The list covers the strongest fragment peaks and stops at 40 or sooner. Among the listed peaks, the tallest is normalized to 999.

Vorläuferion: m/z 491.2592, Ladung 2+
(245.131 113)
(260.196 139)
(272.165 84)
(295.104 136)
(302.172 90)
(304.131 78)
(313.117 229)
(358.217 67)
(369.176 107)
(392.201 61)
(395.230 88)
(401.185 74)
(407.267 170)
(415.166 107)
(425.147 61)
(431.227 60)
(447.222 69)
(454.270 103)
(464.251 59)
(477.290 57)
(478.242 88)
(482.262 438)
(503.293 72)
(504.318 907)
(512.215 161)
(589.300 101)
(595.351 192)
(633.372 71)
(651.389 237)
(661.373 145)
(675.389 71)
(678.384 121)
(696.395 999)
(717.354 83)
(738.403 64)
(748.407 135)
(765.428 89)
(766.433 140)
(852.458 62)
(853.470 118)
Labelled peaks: y4 (504.32) | y5 (651.39) | b3-H2O (313.12) | y3 (407.27) | y2 (260.20) | y6-NH3 (748.41) | y6 (765.43) | y7 (852.46)
ID: ESNFPFIK (99%)
PTMs: none | Molecular formula: C47H68N10O13 | Theoretical neutral mass: 980.4967 Da | Precursor error: +7.2 ppm | Intensity explained: 32% | Bonds covered: 6 of 7 | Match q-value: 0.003 | From protein: Vesicle-fusing ATPase (NSF, P46459) | Position in protein: 559-566 | Species: Homo sapiens | Specificity: one end was not made by the enzyme

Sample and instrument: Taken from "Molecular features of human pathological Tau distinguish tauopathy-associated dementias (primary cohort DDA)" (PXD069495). Sample organism: Homo sapiens. Experimental condition: material: cerebral cortex; clinical group: Alzheimer disease; extract: sarkosyl-insoluble fraction. The protease used was trypsin. Analysis was carried out on timsTOF Pro.